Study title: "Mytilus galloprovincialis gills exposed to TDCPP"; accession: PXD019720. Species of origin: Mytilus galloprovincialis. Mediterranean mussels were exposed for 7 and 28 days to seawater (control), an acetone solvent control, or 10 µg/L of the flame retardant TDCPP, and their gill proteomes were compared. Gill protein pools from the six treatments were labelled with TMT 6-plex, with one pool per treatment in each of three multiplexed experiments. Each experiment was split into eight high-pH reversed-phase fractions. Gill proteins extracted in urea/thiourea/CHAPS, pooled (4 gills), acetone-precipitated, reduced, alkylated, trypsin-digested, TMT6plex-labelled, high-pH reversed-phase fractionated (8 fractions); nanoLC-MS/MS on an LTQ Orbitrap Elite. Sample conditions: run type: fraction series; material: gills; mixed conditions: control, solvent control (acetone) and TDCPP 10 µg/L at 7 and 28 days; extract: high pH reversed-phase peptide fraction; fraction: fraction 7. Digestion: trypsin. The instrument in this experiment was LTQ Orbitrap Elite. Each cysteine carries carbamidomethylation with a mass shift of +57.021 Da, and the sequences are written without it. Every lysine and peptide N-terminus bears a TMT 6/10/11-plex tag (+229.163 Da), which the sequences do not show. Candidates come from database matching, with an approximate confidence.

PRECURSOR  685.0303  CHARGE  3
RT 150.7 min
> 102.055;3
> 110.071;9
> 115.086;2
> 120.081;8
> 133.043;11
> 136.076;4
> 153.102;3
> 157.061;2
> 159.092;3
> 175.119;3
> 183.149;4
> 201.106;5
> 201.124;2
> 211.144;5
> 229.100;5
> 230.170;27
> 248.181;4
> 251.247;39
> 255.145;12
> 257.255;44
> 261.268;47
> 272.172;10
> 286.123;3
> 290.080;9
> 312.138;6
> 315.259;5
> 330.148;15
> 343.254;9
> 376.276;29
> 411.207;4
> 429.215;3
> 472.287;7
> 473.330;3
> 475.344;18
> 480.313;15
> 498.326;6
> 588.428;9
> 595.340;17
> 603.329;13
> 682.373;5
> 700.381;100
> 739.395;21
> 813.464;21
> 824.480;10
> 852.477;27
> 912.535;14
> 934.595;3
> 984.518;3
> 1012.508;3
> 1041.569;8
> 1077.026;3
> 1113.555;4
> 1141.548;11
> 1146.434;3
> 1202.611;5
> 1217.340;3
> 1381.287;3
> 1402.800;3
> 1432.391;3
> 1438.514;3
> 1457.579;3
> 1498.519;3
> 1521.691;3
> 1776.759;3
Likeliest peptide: LHN[Deamidated]SGLCEVIPMTVPR
Reliability: 0.99
Mods: deamidation on N3
Molecular formula: C86[13C]4H150N23[15N]O26S2
Theoretical neutral mass: 2052.0699 Da
Precursor mass error: -0.4 ppm
Matched intensity: 61%
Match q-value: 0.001
Organism: Mytilus galloprovincialis
Observed mass: 2052.069 Da
Labelled peaks: {"102.055": "imm. E", "110.071": "imm. H", "133.043": "imm. C(cam)", "175.119": "y1", "183.149": "internal IP-CO", "201.106": "internal PM-CO", "201.124": "internal TV", "211.144": "internal IP", "229.100": "internal PM", "230.170": "whole tag", "255.145": "y2-NH3", "272.172": "y2", "290.080": "internal CE", "312.138": "internal PMT-H2O", "315.259": "a1", "330.148": "internal PMT", "343.254": "b1", "429.215": "internal PMTV", "472.287": "y4", "480.313": "b2", "595.340": "b3", "603.329": "y5", "682.373": "b4", "700.381": "y6", "739.395": "b5", "813.464": "y7", "824.480": "a6", "852.477": "b6", "912.535": "y8", "984.518": "a7", "1012.508": "b7", "1041.569": "y9", "1113.555": "a8", "1141.548": "b8"}